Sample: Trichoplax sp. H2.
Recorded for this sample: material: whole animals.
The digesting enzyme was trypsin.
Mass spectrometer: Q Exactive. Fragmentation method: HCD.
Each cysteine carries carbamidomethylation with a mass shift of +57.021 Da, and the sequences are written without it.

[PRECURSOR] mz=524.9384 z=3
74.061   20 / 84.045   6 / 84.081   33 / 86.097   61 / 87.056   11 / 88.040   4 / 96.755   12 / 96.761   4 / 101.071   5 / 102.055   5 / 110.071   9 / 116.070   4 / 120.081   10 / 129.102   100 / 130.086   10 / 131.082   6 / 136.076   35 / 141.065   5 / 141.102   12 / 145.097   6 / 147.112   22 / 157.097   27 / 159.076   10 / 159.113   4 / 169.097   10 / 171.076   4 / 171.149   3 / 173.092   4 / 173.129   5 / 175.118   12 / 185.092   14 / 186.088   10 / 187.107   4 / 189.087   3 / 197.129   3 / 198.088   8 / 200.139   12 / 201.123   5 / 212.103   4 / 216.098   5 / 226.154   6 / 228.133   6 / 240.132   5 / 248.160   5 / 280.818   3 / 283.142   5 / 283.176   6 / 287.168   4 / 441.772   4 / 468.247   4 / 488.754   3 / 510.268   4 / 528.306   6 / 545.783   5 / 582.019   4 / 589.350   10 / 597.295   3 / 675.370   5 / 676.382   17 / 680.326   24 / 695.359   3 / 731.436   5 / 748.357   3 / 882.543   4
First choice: SPANINPAKPDGYTK
Match probability: 0.99
Other possibilities: none found
Modifications: none
Formula: C69H109N19O23
Monoisotopic mass: 1571.7944 Da
Share of listed intensity explained: 60%
Bonds covered: 7 of 14
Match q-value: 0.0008
Precursor neutral mass: 1571.793 Da
Residues the ladder does not order: S1-P2, A3-I5, P7-K9, P10-D11, G12-Y13
Peaks accounted for: {"74.061": "y1++", "84.081": "Imm-K-NH3", "86.097": "Imm-L/I", "87.056": "Imm-N", "88.040": "Imm-D", "116.070": "y2-NH3++", "129.102": "y1-H2O+", "130.086": "y1-NH3+", "136.076": "Imm-Y", "147.112": "y1+", "157.097": "a2+", "185.092": "b2+", "228.133": "a3+", "248.160": "y2+", "283.142": "internal PAN", "468.247": "y4+", "488.754": "y9++", "510.268": "internal PANIN", "545.783": "y10++", "597.295": "b6+", "680.326": "y6+", "748.357": "b8-NH3+"}